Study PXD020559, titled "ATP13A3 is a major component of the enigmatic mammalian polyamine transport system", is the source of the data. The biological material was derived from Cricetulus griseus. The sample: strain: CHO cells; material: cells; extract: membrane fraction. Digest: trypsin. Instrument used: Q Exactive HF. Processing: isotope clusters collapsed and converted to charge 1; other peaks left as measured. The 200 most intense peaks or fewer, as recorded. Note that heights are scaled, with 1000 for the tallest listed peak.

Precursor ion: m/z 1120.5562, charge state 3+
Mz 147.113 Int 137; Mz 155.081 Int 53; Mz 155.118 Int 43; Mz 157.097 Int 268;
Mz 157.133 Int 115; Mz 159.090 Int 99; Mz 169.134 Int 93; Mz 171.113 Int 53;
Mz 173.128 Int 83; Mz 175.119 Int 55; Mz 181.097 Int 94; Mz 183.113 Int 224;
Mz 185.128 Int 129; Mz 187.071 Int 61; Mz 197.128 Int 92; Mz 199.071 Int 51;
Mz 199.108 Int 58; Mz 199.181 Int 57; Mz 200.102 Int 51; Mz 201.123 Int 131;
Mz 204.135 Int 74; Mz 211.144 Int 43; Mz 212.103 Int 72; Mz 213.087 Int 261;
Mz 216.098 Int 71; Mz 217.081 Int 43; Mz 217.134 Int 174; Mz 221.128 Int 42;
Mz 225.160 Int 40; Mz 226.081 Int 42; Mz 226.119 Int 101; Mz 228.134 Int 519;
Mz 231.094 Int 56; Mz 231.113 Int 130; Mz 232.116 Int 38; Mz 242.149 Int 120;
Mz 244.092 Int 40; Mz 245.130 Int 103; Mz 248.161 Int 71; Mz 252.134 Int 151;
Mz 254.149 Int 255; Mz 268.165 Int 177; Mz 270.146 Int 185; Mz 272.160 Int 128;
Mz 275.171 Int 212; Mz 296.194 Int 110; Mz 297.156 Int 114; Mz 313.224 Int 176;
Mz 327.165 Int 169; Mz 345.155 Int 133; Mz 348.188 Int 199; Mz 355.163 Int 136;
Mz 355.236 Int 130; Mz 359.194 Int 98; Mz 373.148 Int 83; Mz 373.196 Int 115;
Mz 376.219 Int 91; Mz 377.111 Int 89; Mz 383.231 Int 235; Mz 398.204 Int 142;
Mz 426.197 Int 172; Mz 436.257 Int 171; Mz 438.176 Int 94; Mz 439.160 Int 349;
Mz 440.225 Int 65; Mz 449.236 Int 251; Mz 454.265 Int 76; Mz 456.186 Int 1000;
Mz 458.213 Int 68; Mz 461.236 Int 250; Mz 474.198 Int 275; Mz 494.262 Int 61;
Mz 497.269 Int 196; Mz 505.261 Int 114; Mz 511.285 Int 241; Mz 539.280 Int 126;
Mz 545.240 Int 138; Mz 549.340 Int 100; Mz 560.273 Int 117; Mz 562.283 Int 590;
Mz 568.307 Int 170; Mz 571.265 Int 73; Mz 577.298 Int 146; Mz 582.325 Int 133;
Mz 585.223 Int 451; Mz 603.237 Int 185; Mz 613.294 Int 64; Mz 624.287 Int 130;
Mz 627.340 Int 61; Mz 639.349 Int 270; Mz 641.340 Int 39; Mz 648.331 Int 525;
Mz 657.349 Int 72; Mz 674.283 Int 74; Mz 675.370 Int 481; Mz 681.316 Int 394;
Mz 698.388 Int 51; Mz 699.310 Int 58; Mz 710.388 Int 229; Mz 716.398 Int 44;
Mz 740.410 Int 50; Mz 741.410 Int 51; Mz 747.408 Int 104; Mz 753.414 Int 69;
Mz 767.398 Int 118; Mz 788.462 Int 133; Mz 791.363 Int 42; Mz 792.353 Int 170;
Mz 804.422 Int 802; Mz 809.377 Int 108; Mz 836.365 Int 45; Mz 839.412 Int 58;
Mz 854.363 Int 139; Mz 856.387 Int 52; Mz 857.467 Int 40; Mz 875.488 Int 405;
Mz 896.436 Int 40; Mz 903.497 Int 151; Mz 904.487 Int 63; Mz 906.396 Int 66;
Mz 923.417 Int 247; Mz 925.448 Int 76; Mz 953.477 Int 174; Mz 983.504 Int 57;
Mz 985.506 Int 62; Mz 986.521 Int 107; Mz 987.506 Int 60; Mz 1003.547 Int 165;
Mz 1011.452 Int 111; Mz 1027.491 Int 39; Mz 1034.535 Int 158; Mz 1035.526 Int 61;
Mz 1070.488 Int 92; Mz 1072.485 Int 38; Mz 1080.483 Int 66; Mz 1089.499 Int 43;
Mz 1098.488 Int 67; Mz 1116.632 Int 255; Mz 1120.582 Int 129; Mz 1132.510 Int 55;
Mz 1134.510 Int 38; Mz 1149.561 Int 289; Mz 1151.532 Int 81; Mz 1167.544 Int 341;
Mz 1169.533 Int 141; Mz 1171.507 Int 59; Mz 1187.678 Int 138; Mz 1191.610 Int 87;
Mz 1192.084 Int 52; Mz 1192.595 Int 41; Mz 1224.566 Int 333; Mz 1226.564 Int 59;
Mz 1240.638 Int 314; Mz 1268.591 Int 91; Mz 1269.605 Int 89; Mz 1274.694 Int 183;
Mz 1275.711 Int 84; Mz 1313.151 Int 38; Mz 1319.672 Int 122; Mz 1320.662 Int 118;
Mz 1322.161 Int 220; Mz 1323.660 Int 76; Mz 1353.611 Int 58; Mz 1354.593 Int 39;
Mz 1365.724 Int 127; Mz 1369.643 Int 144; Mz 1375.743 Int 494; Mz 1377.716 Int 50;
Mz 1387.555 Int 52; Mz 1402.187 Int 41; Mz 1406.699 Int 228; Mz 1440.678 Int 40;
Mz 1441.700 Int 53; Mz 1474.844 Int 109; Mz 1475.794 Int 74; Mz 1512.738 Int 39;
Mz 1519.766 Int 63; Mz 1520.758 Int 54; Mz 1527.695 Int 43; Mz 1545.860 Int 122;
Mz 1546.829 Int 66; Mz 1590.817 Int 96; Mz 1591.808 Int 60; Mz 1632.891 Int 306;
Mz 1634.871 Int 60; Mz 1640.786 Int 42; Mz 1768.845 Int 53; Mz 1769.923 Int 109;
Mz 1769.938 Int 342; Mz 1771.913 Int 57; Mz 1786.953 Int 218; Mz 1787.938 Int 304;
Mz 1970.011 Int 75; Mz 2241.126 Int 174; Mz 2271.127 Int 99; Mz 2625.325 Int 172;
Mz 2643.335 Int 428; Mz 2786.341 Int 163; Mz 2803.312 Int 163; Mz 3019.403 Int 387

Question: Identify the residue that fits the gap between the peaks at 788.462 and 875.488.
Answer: The spacing comes out at 87.026. That corresponds to serine (S), residue mass 87.032.

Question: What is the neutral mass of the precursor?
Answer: The neutral mass is 3358.647 Da, from (m/z − 1.00728) × 3.

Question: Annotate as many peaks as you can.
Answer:
- y1 +K, 147.113
- y2 +T, 248.161
- y3 +Q, 376.219
- y4 +E, 505.261
- y5 +G, 562.283
- y6 +L, 675.370
- y7 +I, 788.462
- y8 +S, 875.488
- y9 +Q, 1003.547
- y10 +L, 1116.632
- y11 +A, 1187.678
- y12 +S, 1274.694
- y13 +T, 1375.743
- y15 +AV, 1545.860
- y16 +S, 1632.891
- y17 +H, 1769.938
- y22, 2271.127
- y25 +PFQ, 2643.335
- y25^2+, 1322.161
- y26 +C(cam), 2803.312
- y26^2+, 1402.187
- y28 +SE, 3019.403
- b2 +VG, 157.097
- b3 +A, 228.134
- b10, 1089.499
- y3-NH3, 359.194
- y6-H2O, 657.349
- y8-H2O, 857.467
- y9-NH3, 986.521
- y23-NH3^2+, 1191.610
- y25-H2O, 2625.325
- y25-H2O^2+, 1313.151
- y26-NH3, 2786.341
- b6-H2O, 539.280
- b7-H2O, 699.310
- b10-NH3, 1072.485
- internal-GAL, 242.149
- internal-ALS-H2O, 254.149
- internal-ALS, 272.160
- internal-SEC(cam), 377.111
- internal-PFQGDE, 674.283

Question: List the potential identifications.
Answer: VGALSEC(cam)PFQGDESIHSAVTSALQSILGEQTK (98%)

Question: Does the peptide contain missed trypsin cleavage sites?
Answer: No missed cleavages.

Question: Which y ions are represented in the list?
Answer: y1, y2, y3, y4, y5, y6, y7, y8, y9, y10, y11, y12, y13, y15, y16, y17, y22, y25, y26 and y28.

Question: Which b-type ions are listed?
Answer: b2, b3 and b10.

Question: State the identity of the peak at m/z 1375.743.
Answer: That peak, m/z 1375.743, is y13: the last 13 residues (TSALQSILGEQTK), charge 1+.